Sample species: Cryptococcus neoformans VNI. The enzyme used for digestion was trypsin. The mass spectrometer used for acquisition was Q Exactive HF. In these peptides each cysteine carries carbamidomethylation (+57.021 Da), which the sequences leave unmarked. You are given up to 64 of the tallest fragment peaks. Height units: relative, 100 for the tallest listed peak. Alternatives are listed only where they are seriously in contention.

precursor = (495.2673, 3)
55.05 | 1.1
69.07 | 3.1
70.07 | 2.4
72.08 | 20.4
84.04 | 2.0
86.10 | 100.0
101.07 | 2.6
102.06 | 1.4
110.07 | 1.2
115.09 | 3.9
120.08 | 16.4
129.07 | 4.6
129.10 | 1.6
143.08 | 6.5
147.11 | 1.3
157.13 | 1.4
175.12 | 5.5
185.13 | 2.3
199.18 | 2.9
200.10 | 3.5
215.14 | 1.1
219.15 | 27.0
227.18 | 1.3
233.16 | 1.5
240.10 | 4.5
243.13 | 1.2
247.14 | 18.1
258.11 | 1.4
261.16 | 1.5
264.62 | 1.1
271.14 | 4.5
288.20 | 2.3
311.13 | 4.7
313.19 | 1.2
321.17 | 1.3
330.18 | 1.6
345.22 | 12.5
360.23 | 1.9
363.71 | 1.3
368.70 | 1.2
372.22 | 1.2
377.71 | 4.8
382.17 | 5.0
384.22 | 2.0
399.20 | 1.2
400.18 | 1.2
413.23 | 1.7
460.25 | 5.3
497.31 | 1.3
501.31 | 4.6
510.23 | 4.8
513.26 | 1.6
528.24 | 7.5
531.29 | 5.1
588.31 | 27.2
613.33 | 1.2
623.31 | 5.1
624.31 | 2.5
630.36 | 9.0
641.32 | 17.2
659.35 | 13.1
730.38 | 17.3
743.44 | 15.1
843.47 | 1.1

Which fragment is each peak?
86.10 -> imm L/I; 588.31 -> y6; 730.38 -> y8; 641.32 -> b6; 659.35 -> y7; 345.22 -> y3; 528.24 -> b5; 143.08 -> int. AA; 175.12 -> y1; 460.25 -> y4; 531.29 -> y5; 623.31 -> b6-H2O; 382.17 -> b4-H2O; 510.23 -> b5-H2O; 311.13 -> b3-H2O; 129.07 -> int. AG; 240.10 -> b2-H2O; 271.14 -> int. QAA; 115.09 -> int. AA-CO; 200.10 -> int. QA; 199.18 -> int. LI-CO; 101.07 -> imm Q; 288.20 -> y2; 185.13 -> int. IA; 384.22 -> int. AAQL; 84.04 -> imm E-H2O; 330.18 -> y7++; 258.11 -> b2; 157.13 -> int. IA-CO; 102.06 -> a1; 227.18 -> int. LI; 400.18 -> b4; 399.20 -> int. QAAQ; 313.19 -> int. AQL; 843.47 -> y9

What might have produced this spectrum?
EQAAQLIAAGADGLR
Confidence: 0.99

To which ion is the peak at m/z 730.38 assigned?
Peak m/z 730.38 -> y8: the last 8 residues (AAGADGLR), charge 1+.

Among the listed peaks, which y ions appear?
y1, y2, y3, y4, y5, y6, y7, y8 and y9.

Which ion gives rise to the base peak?
The peak at m/z 86.10 is assigned to imm L/I, which represents the immonium ion of leucine or isoleucine.

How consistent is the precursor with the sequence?
Referenced to the computed m/z of 495.2670, the error is +0.7 ppm.